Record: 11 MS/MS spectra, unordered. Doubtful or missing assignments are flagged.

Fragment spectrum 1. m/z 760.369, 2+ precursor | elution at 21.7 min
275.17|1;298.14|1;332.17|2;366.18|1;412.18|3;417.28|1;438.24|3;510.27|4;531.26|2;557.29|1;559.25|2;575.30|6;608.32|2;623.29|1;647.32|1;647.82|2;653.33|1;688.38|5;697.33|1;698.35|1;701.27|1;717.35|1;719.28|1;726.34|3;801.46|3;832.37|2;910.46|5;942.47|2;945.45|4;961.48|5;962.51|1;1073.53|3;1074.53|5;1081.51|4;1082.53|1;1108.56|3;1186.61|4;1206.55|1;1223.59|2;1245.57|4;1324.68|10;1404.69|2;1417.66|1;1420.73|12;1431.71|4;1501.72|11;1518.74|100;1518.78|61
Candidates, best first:
1. D[Dehydrated]KADFC[Carbamidomethyl]IIHYAGK 90%
What each peak is: 275.17: y3 | 438.24: y4 | 575.30: y5 | 688.38: y6 | 801.46: y7 | 961.48: y8 | 1108.56: y9 | 1223.59: y10 | 647.82: y11++ | 412.18: b4 | 559.25: b5 | 719.28: b6 | 832.37: b7 | 945.45: b8 | 1082.53: b9 | 1245.57: b10 | 623.29: b10++ | 1206.55: y10-NH3 | 1404.69: y12-H2O | 701.27: b6-H2O

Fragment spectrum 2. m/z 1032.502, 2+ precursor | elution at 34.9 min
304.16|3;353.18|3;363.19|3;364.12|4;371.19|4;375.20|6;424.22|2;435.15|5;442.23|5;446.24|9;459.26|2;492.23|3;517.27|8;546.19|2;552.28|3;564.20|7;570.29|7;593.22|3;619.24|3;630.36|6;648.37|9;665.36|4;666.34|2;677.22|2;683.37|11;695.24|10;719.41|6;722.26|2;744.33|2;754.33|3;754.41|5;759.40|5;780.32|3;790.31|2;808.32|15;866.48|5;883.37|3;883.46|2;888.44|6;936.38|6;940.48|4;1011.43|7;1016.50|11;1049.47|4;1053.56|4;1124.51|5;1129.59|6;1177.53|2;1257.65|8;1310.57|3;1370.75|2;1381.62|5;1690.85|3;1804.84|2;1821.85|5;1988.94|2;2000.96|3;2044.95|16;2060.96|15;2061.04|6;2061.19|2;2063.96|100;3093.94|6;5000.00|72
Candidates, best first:
1. ELQAQIAE[Carbamidomethyl]LQEDFESEK 90%
What each peak is: 363.19: y3 | 492.23: y4 | 754.33: y6 | 883.37: y7 | 1011.43: y8 | 1124.51: y9 | 1310.57: y10 | 1381.62: y11 | 1821.85: y15 | 371.19: b3 | 442.23: b4 | 570.29: b5 | 683.37: b6 | 754.41: b7 | 940.48: b8 | 1053.56: b9 | 1804.84: y15-NH3 | 353.18: b3-H2O | 424.22: b4-H2O | 552.28: b5-H2O | 665.36: b6-H2O | 666.34: b6-NH3

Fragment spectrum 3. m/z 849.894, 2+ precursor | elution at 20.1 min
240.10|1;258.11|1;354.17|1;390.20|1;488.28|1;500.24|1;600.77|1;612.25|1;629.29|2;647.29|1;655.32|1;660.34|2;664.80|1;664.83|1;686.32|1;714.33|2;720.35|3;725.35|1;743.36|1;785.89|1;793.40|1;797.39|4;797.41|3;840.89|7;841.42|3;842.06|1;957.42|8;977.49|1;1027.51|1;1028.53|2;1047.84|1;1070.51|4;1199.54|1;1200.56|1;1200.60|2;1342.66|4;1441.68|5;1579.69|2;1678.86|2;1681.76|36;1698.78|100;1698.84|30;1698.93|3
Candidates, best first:
1. QELEEIC[Carbamidomethyl]HD[Carbamidomethyl]LEAR 55%
2. QELEEIC[Carbamidomethyl]H[Carbamidomethyl]DLEAR 15%
3. another sequence or form 30%
What each peak is (best match): 488.28: y4 | 660.34: y5 | 797.39: y6 | 957.42: y7 | 1070.51: y8 | 1199.54: y9 | 664.80: y10++ | 1441.68: y11 | 258.11: b2 | 500.24: b4 | 629.29: b5 | 390.20: y6-H2O++ | 240.10: b2-H2O | 354.17: b3-NH3 | 612.25: b5-NH3 | 840.89: prec-H2O++ | 1698.78: prec

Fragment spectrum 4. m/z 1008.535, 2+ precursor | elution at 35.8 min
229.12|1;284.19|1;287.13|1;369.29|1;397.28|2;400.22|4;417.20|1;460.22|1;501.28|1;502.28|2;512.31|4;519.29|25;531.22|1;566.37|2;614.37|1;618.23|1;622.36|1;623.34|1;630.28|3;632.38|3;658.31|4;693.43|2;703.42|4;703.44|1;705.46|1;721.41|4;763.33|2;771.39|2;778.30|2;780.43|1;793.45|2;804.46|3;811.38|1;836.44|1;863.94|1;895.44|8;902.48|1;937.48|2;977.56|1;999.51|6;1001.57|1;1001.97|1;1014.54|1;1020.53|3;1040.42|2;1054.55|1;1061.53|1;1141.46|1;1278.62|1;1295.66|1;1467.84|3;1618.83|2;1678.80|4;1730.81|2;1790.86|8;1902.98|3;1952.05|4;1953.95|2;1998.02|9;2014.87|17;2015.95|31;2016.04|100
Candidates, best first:
1. IIGLDQVAGM[Oxidation]S[Dehydrated]ETALPGAFK 40%
2. IIGLDQVAGM[Oxidation]SE[Dehydrated]TALPGAFK 25%
3. another sequence or form 35%
What each peak is (best match): 519.29: y5 | 632.38: y6 | 703.42: y7 | 804.46: y8 | 895.44: y18++ | 1902.98: y19 | 284.19: b3 | 397.28: b4 | 512.31: b5 | 1014.54: b10 | 622.36: b6-H2O | 623.34: b6-NH3 | 721.41: b7-H2O | 793.45: b8-NH3 | 369.29: a4 | 999.51: prec-H2O++ | 2016.04: prec

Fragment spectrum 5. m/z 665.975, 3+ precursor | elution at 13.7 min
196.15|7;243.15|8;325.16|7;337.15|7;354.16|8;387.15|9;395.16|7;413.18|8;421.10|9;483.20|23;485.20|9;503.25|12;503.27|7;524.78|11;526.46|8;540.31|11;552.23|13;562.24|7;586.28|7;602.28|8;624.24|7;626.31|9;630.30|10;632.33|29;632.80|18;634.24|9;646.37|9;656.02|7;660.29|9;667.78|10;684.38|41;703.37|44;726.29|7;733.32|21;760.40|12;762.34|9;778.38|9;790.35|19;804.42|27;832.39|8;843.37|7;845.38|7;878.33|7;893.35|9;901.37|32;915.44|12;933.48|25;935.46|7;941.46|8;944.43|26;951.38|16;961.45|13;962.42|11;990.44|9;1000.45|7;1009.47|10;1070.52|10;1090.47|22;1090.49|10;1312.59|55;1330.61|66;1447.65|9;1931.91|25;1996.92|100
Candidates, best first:
1. K[Carbamidomethyl]M[Oxidation]EDGVGC[Carbamidomethyl]LETAEEAKR 55%
2. [Carbamidomethyl]-KM[Oxidation]EDGVGC[Carbamidomethyl]LETAEEAKR 20%
3. KM[Oxidation]E[Carbamidomethyl]DGVGC[Carbamidomethyl]LETAEEAKR 5%
4. KM[Oxidation]ED[Carbamidomethyl]GVGC[Carbamidomethyl]LETAEEAKR 5%
What each peak is (best match): 632.33: y5 | 703.37: y6 | 804.42: y7 | 933.48: y8 | 832.39: y15++ | 634.24: b5 | 733.32: b6 | 790.35: b7 | 243.15: y4-H2O++ | 915.44: y8-H2O | 660.29: prec-NH3+++

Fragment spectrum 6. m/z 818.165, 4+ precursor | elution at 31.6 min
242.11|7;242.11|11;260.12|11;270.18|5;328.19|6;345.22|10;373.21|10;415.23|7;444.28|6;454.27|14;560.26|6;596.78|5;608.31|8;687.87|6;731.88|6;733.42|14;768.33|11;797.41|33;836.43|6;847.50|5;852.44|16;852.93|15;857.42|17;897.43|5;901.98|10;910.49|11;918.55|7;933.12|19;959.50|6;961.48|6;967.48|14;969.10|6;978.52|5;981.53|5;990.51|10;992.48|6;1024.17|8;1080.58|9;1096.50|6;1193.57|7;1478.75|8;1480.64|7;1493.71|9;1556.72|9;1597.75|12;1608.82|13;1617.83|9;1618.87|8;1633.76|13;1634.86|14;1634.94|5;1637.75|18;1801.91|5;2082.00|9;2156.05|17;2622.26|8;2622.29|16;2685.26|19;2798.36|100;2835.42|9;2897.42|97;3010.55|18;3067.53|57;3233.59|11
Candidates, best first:
1. TTGIVLDSGDGVTHNVPIYEGYALPH[Carbamidomethyl]AIM[Oxidation]R 35%
2. another sequence or form 65%
What each peak is: 797.41: y6 | 910.49: y7 | 981.53: y8 | 1493.71: y12 | 852.44: y14++ | 901.98: y15++ | 857.42: y23+++ | 2685.26: y24 | 2798.36: y25 | 2897.42: y26 | 3010.55: y27 | 3067.53: y28 | 260.12: b3 | 373.21: b4 | 2835.42: b27 | 733.42: y6-CH4SO | 242.11: b3-H2O | 454.27: b5-H2O | 961.48: b19-H2O++ | 345.22: a4 | 270.18: internal GIV | 328.19: internal VLD

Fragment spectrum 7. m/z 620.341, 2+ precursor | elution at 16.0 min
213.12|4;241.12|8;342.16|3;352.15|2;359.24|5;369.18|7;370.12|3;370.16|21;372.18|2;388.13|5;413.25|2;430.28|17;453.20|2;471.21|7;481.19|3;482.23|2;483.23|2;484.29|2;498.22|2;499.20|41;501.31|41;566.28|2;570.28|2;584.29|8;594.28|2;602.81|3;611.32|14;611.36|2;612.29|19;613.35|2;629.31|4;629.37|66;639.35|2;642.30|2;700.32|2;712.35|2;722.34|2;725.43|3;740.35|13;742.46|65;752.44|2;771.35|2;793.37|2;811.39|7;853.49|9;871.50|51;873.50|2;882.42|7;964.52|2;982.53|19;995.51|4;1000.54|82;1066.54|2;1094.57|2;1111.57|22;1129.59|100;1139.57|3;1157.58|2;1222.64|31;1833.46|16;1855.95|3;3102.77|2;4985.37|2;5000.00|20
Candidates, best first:
1. KEE[Dehydrated]ELQAALAR 60%
2. another sequence or form 40%
What each peak is: 359.24: y3 | 430.28: y4 | 501.31: y5 | 629.37: y6 | 742.46: y7 | 871.50: y8 | 982.53: y9 | 1111.57: y10 | 369.18: b3 | 498.22: b4 | 413.25: y4-NH3 | 484.29: y5-NH3 | 725.43: y7-NH3 | 853.49: y8-H2O | 964.52: y9-H2O | 241.12: b2-NH3 | 352.15: b3-NH3 | 481.19: b4-NH3 | 594.28: b5-NH3 | 722.34: b6-NH3 | 793.37: b7-NH3 | 370.12: internal EE[Dehydrated]E

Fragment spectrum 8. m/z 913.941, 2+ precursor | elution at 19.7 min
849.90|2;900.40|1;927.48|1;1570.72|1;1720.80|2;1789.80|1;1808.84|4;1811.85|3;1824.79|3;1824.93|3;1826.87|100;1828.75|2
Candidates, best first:
1. KQELE[Carbamidomethyl]EIC[Carbamidomethyl]HDLEAR 10%
2. KQELEE[Carbamidomethyl]IC[Carbamidomethyl]HDLEAR 10%
3. KQE[Carbamidomethyl]LEEIC[Carbamidomethyl]HDLEAR 10%
4. another sequence or form 70%
What each peak is (best match): 900.40: y7 | 1570.72: y12 | 849.90: y13++ | 927.48: b7 | 1826.87: prec

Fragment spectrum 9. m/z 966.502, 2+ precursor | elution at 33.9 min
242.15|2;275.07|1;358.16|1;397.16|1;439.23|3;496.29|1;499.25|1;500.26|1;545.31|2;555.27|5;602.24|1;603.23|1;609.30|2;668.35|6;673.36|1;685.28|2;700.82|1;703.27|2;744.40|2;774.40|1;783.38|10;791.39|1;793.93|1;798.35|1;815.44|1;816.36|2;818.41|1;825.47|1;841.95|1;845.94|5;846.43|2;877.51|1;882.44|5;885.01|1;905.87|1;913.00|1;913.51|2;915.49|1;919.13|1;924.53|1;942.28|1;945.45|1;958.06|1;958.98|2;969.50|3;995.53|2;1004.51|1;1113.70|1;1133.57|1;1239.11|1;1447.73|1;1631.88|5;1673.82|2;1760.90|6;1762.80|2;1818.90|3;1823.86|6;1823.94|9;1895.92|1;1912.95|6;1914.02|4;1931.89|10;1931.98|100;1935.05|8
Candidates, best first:
1. LQQELD[Dehydrated]DLLVDLDHQR 20%
2. LQQELDD[Dehydrated]LLVDLDHQR 20%
3. another sequence or form 60%
What each peak is (best match): 555.27: y4 | 668.35: y5 | 783.38: y6 | 882.44: y7 | 995.53: y8 | 1818.90: y15 | 242.15: b2 | 499.25: b4 | 1673.82: y14-NH3 | 1931.98: prec

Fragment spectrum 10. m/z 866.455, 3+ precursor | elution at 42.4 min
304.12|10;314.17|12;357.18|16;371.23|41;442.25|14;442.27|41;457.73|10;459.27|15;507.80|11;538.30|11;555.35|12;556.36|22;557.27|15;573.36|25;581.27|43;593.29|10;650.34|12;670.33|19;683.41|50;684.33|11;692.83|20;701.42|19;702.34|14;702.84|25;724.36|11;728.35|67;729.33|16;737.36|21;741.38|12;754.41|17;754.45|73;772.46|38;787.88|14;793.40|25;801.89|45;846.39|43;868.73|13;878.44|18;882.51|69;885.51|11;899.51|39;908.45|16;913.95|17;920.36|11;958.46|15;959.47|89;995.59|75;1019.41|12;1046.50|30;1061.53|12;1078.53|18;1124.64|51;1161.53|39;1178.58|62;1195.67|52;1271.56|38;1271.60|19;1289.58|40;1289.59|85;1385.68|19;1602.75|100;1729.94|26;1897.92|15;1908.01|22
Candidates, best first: no reliable match

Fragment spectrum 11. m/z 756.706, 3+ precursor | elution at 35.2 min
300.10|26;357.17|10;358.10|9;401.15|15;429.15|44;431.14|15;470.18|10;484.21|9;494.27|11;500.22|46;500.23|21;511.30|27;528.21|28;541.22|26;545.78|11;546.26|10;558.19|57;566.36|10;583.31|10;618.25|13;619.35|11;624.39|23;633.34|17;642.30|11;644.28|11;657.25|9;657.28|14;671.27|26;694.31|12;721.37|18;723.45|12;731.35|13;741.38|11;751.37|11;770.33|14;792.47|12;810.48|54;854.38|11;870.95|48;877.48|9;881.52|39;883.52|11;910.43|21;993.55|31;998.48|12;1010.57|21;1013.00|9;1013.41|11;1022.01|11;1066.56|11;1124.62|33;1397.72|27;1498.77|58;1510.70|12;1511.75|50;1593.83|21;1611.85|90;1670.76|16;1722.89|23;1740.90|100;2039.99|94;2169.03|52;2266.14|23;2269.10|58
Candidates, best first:
1. VED[Dehydrated]MAELTC[Carbamidomethyl]LNEASVLHNLK 50%
2. VE[Dehydrated]DMAELTC[Carbamidomethyl]LNEASVLHNLK 35%
3. another sequence or form 15%
What each peak is (best match): 511.30: y4 | 624.39: y5 | 723.45: y6 | 810.48: y7 | 881.52: y8 | 1010.57: y9 | 1124.62: y10 | 619.35: y11++ | 1397.72: y12 | 1498.77: y13 | 1611.85: y14 | 1740.90: y15 | 870.95: y15++ | 2039.99: y18 | 2169.03: y19 | 528.21: b5 | 657.25: b6 | 770.33: b7 | 494.27: y4-NH3 | 792.47: y7-H2O | 741.38: y13-NH3++ | 1593.83: y14-H2O | 1722.89: y15-H2O | 1013.41: b9-H2O | 500.22: a5 | 300.10: internal D[Dehydrated]MA | 357.17: internal LNE | 358.10: internal ED[Dehydrated]M | 429.15: internal ED[Dehydrated]MA

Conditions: Origin (species): Mus musculus. Proteolysis: trypsin. How were the spectra acquired? On Q Exactive HF, using CID.